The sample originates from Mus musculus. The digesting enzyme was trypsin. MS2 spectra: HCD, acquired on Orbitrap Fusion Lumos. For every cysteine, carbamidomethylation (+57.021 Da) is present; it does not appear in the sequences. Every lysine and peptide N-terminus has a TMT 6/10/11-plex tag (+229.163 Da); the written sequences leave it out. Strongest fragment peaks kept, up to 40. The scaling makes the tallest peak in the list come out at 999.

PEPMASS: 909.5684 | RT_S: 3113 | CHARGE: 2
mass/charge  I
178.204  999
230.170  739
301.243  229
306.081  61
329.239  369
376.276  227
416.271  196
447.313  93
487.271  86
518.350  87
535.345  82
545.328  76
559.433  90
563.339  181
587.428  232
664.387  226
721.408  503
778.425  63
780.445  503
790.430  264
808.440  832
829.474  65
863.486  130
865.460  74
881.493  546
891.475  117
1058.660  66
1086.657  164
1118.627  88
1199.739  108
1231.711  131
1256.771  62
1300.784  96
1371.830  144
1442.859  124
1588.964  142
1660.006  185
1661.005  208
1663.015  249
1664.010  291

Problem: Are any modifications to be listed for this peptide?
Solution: No, there is none to report.

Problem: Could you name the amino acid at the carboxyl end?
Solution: Lysine, symbol K.

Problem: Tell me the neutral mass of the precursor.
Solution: 1817.122 Da, obtained as 2 × (m/z − 1.00728).

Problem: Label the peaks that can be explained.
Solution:
376.276 y1 +K
447.313 y2 +A
518.350 y3 +A
1118.627 y8
1231.711 y9 +I
587.428 b1 +K
1086.657 b5
1199.739 b6 +L
1300.784 b7 +T
1371.830 b8 +A
1442.859 b9 +A
559.433 a1
1058.660 a5
230.170 tag ion

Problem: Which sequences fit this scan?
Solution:
1. KIEQELTAAK | confident, 99%